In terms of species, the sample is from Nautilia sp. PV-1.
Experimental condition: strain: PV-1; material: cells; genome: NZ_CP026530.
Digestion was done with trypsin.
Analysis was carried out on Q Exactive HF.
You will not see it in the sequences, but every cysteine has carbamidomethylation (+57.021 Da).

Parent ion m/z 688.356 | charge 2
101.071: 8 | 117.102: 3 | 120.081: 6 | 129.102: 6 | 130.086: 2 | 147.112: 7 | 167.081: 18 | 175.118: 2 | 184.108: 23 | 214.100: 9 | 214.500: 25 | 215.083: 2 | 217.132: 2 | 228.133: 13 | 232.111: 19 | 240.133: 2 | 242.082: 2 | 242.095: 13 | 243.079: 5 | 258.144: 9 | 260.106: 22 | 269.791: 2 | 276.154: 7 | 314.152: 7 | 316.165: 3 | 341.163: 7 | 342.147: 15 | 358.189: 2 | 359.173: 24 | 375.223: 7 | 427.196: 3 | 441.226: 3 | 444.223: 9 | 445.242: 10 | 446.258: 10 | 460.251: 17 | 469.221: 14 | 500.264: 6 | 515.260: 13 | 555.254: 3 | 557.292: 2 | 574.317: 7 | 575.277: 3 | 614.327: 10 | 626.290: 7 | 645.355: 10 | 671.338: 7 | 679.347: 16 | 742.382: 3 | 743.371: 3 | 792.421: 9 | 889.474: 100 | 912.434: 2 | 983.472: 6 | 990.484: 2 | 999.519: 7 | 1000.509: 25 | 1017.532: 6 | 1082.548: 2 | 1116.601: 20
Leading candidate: QMVQPFAE(me)AVNK [70%]
Measured neutral mass: 1374.697 Da
Annotated peaks:
101.071,a1
120.081,imm(F)
129.102,y1-H2O
130.086,y1-NH3
147.112,y1
228.133,int. VQ
232.111,a2
242.095,b2-H2O
243.079,b2-NH3
260.106,b2
316.165,int. PFA
341.163,b3-H2O
342.147,b3-NH3
359.173,b3
444.223,int. QPFA
445.242,y8^2
469.221,b4-H2O
500.264,y9-H2O^2
557.292,y5-NH3
574.317,y5
645.355,y6
679.347,prec-H2O^2
792.421,y7
889.474,y8
999.519,y9-H2O
1000.509,y9-NH3
1017.532,y9
1116.601,y10